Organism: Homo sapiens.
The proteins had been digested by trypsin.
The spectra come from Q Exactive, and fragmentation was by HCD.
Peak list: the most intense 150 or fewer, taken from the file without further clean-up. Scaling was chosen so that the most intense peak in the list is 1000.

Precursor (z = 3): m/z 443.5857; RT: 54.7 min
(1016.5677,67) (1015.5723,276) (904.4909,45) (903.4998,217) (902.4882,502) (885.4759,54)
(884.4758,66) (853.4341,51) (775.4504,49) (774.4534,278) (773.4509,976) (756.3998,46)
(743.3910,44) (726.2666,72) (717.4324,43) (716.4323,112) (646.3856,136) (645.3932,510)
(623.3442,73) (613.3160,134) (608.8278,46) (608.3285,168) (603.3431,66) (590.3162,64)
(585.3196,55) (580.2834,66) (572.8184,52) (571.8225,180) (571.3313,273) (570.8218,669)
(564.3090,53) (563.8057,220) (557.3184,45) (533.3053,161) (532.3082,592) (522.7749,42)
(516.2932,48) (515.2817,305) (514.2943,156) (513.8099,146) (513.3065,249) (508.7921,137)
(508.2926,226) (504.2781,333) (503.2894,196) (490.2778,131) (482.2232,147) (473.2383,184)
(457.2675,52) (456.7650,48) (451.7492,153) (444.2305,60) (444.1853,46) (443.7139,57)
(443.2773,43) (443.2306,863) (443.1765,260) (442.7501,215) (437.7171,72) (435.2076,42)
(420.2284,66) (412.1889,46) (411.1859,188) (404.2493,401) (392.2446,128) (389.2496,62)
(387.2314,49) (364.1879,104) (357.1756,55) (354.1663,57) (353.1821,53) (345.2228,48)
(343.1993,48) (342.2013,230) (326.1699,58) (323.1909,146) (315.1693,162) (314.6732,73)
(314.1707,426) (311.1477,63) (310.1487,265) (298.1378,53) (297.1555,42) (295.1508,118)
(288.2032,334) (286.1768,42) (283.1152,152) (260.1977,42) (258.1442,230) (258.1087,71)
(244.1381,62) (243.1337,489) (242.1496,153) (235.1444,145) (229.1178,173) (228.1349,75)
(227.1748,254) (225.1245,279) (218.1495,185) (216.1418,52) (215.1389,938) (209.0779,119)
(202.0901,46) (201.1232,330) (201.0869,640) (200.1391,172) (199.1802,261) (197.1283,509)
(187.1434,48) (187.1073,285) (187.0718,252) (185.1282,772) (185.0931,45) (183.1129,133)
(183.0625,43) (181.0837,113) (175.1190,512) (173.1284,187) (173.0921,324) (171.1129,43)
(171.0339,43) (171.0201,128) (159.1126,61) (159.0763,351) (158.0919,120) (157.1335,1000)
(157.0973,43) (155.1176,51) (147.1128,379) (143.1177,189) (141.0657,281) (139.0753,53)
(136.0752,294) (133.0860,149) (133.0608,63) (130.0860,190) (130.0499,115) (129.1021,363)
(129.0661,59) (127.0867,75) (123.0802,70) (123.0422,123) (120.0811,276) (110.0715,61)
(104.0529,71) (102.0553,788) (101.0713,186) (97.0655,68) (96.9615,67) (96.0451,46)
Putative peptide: LAELEGALQK[Carboxymethyl]AK
Confidence: 75%
Alternatives: none found
Precursor neutral mass: 1327.735 Da
Ions assigned: immonium Q at 101.0713, immonium E at 102.0553, y1-H2O at 129.1021, y1-NH3 at 130.0860, y1 at 147.1128, a2 at 157.1335, b2 at 185.1282, y2-H2O at 200.1391, y2-NH3 at 201.1232, y2 at 218.1495, internal GAL at 242.1496, internal EGA at 258.1087, y4-NH3²⁺ at 258.1442, a3 at 286.1768, b3 at 314.1707, y7²⁺ at 387.2314, y3 at 404.2493, y8²⁺ at 451.7492, y9²⁺ at 508.2926, y9²⁺ M+1 at 508.7921, y4-H2O at 514.2943, y4-NH3 at 515.2817, y4 at 532.3082, y10-H2O²⁺ at 563.8057, y10-H2O²⁺ M+1 at 564.3090, y10²⁺ at 572.8184, a6 at 585.3196, y11²⁺ at 608.3285, y11²⁺ M+1 at 608.8278, b6 at 613.3160, y5 at 645.3932, y6 at 716.4323, y6 M+1 at 717.4324, y7 at 773.4509, y7 M+1 at 774.4534, y7 M+2 at 775.4504, y8-H2O at 884.4758, y8-H2O M+1 at 885.4759, y8 at 902.4882, y9 at 1015.5723, y9 M+1 at 1016.5677